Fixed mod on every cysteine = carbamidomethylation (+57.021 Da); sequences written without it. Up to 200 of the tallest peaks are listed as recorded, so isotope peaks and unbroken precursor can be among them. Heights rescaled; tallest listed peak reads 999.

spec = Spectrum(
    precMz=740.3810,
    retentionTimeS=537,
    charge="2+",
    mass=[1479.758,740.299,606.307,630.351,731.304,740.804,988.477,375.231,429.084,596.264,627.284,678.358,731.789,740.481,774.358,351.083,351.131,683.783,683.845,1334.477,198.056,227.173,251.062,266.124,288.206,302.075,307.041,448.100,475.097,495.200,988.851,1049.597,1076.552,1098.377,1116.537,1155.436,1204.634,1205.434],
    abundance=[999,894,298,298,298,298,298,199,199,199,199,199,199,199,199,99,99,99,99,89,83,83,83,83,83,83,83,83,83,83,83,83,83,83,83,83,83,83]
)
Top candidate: IIHQENDPSASLR
Conf.: 0.99
Other candidates: none in contention
PTMs: none | Chemical formula: C62H102N20O22 | Error: -0.2 ppm | Explained intensity: 22% | Bond coverage: 4 of 12 | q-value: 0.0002 | Neutral mass: 1478.747 Da
Fragment matches: y2 = 288.206, y9 = 988.477, y10 = 1116.537, y12^2 = 683.845, precursor = 1479.758

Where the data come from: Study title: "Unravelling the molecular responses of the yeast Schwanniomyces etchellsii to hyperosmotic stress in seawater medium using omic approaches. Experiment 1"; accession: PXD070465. Schwanniomyces etchellsii was grown in freshwater-based (YPD) or seawater-based (SW-YPD) medium and sampled at different growth stages. Proteomes were compared to find molecular features behind its halotolerance. The digesting enzyme was trypsin. Recorded on TripleTOF 6600+.